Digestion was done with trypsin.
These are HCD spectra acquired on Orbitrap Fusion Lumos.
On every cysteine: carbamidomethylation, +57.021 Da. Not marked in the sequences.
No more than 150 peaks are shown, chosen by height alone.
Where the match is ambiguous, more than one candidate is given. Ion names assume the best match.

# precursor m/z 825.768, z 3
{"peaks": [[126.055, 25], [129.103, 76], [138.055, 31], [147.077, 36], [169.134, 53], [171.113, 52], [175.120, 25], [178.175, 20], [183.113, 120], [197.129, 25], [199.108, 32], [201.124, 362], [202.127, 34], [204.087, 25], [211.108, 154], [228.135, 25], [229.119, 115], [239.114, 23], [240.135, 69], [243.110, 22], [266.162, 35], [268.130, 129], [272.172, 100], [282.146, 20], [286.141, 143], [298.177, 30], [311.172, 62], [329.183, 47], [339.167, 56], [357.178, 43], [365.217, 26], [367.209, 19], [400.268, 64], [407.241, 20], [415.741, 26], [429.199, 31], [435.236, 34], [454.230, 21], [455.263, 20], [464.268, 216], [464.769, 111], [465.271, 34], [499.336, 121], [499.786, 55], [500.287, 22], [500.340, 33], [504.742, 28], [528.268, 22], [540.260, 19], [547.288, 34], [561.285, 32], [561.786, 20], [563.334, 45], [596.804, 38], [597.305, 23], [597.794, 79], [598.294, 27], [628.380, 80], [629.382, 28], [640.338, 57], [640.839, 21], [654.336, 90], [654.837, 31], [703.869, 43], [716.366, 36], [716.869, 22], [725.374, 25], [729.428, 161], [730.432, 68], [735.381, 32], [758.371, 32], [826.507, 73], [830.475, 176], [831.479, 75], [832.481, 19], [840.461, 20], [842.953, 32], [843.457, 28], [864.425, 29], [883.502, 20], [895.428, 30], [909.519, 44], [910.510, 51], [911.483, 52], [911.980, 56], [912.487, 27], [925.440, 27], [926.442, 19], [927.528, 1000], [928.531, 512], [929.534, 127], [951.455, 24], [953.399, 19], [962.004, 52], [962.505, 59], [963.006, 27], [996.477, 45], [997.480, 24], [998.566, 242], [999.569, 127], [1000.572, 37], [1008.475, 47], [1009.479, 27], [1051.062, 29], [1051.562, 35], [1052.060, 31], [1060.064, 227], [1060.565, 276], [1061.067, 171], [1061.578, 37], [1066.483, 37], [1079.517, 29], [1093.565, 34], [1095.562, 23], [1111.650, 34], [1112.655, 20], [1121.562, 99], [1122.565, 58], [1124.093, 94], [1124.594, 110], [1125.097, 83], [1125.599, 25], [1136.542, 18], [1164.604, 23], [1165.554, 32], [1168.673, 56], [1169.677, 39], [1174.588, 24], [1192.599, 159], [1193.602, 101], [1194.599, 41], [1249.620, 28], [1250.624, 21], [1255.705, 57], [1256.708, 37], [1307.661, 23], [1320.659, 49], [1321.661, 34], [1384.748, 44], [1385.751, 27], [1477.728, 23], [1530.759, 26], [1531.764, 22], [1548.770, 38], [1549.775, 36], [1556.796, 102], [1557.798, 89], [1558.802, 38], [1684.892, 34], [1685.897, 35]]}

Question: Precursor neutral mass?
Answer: Neutral mass: 2474.282 Da; formula: (m/z − 1.00728) × 3.

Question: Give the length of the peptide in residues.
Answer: Its length is 24 residues.

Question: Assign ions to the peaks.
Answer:
mz,ion
175.12,y1
272.17,y2
400.27,y3
499.34,y4
628.38,y5
729.43,y6
365.22,y6++
830.48,y7
415.74,y7++
927.53,y8
464.27,y8++
998.57,y9
499.79,y9++
1111.65,y10
1168.67,y11
1255.71,y12
1384.75,y13
1556.80,y15
1684.89,y16
842.95,y16++
911.48,y17++
962.00,y18++
1060.06,y20++
1124.09,y22++
229.12,b2
286.14,b3
357.18,b4
454.23,b5
1477.73,b15
1548.77,b16
909.52,y8-H2O
910.51,y8-NH3
455.26,y8-H2O++
1051.06,y20-H2O++
211.11,b2-H2O
268.13,b3-H2O
339.17,b4-H2O
1530.76,b16-H2O
1093.57,b22-H2O++
201.12,a2
329.18,a4
169.13,internal PV-CO
171.11,internal GL
197.13,internal PV
199.11,internal PT
228.14,internal VGA
239.11,internal TH
266.16,internal HK
298.18,internal PVT
367.21,internal THK
429.20,internal PTTE
435.24,internal PVTH
528.27,internal PTTEV
563.33,internal PVTHK
202.13,a2 isotope
464.77,y8++ isotope
465.27,y8++ 2nd isotope
500.29,y9++ isotope
500.34,y4 isotope
629.38,y5 isotope
730.43,y6 isotope
831.48,y7 isotope
832.48,y7 2nd isotope
843.46,y16++ isotope
911.98,y17++ isotope
912.49,y17++ 2nd isotope
928.53,y8 isotope
929.53,y8 2nd isotope
962.51,y18++ isotope
963.01,y18++ 2nd isotope
999.57,y9 isotope
1000.57,y9 2nd isotope
1051.56,y20-H2O++ isotope
1052.06,y20-H2O++ 2nd isotope
1060.57,y20++ isotope
1061.07,y20++ 2nd isotope
1112.66,y10 isotope
1124.59,y22++ isotope
1125.10,y22++ 2nd isotope
1125.60,y22++ 3rd isotope
1169.68,y11 isotope
1256.71,y12 isotope
1385.75,y13 isotope
1531.76,b16-H2O isotope
1549.78,b16 isotope
1557.80,y15 isotope
1558.80,y15 2nd isotope
1685.90,y16 isotope

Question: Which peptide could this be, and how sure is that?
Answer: EVGAPVTHKGDESGLAPTTEVKPR
Match probability: 0.99

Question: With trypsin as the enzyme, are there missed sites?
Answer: 1 missed: after K9.